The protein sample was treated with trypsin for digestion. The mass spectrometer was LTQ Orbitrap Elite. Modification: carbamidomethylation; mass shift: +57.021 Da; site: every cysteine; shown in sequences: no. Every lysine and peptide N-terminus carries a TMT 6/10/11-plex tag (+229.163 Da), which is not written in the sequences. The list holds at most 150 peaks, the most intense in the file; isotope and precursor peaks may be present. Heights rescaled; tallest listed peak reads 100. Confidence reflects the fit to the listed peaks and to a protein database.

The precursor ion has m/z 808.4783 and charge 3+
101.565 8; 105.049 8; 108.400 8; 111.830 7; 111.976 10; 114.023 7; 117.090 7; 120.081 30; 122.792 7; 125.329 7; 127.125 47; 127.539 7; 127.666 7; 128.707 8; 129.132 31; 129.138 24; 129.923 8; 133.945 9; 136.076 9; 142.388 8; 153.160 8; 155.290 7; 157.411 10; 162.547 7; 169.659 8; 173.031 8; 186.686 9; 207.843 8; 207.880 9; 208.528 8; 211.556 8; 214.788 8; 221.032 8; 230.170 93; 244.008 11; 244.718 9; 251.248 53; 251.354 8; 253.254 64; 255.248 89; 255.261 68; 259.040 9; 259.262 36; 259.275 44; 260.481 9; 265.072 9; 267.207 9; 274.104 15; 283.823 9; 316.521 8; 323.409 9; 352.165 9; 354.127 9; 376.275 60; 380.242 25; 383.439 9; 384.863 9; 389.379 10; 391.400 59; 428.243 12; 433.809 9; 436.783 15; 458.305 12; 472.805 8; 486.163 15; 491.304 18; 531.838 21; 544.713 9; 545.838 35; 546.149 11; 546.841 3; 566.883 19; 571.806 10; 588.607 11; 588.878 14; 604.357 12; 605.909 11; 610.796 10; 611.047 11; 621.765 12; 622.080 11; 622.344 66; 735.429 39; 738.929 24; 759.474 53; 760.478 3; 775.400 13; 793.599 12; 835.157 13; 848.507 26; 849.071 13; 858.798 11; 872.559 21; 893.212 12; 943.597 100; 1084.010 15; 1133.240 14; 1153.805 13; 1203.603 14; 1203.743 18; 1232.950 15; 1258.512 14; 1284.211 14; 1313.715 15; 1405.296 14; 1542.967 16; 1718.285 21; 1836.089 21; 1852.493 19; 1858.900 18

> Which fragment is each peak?
immonium F (120.081); reporter (127.125); reporter (129.132); reporter (129.138); whole tag (230.170); int TGD (274.104); y1 (376.275); b3^2 (380.242); b4^2 (436.783); y2 (491.304); b6^2 (545.838); y3 (622.344); y4 (735.429); b10^2 (738.929); b3 (759.474); b3+i (760.478); y5 (848.507); b4 (872.559); b5 (943.597); b7 (1203.743)

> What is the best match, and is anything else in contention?
KGDLAFLTGDVLIMDK (99%)